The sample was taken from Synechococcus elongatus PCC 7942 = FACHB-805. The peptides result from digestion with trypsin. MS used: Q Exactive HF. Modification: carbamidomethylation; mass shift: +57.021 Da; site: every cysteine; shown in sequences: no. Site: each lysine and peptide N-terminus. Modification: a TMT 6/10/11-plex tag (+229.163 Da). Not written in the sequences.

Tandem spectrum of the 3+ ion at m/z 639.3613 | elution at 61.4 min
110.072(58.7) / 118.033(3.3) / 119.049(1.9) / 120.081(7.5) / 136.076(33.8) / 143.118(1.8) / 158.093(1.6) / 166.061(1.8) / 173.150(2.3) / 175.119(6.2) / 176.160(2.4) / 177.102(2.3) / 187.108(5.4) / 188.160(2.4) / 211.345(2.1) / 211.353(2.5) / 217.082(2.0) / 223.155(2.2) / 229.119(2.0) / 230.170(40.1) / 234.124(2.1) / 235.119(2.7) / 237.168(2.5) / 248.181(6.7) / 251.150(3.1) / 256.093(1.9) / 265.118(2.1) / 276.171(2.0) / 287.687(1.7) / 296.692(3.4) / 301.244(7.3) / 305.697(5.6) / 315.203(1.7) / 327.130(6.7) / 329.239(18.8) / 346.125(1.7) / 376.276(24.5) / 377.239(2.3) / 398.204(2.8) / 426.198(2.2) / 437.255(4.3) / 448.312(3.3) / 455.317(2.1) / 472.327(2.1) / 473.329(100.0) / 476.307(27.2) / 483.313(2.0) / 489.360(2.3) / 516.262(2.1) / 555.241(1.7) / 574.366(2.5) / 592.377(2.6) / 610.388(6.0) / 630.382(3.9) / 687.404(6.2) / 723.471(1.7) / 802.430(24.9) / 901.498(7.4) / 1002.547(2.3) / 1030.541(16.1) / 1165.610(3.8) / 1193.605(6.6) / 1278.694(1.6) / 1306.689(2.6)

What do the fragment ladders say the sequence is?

The precursor ion (m/z 639.3613, charge 3+) has a neutral mass of 1915.062 Da.

y series (read from the C-terminus; start 19.018, water plus a proton):
y1 376.276: +357.258 = K(+229.16)
y2 473.329: +97.053 = P
y3 610.388: +137.059 = H
y4 723.471: +113.083 = L/I
Final y -> MH+: 1192.60 = unidentified residues

Reading the b ions from the N-terminus, with a proton (1.007) as the start:
b1 329.239: +328.232 = V with the terminal +229.16
b2 476.307: +147.068 = F
b4 630.382: +154.075 = a gap that fits G + P (order open)
b5 687.404: +57.022 = G
b6 802.430: +115.026 = D
b7 901.498: +99.068 = V
b8 1030.541: +129.043 = E
b9 1193.605: +163.064 = Y
b10 1306.689: +113.084 = L/I
(MH+ - H2O) less the final b ion: 591.37 = unidentified residues

Sequence with mass gaps: VF<154.075>GDVEYLHPK. I and L are not distinguished.

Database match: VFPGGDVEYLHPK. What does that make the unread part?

154.075 Da is PG, whose residues add up to 154.074.
Calculated mass 1915.061 Da; observed 1915.062 Da.

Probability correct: 0.99
Fragment ions: 110.07 is imm H, 120.08 is imm F, 136.08 is imm Y, 223.16 is int LH-CO, 229.12 is int VE, 230.17 is cleaved tag, 235.12 is int HP, 237.17 is y2++, 251.15 is int LH, 301.24 is a1, 305.70 is y3++, 327.13 is int PGGD, 329.24 is b1, 376.28 is y1, 426.20 is int PGGDV, 448.31 is a2, 455.32 is y2-H2O, 473.33 is y2, 476.31 is b2, 555.24 is int PGGDVE, 592.38 is y3-H2O, 610.39 is y3, 630.38 is b4, 687.40 is b5, 723.47 is y4, 802.43 is b6, 901.50 is b7, 1002.55 is a8, 1030.54 is b8, 1165.61 is a9, 1193.61 is b9, 1278.69 is a10, 1306.69 is b10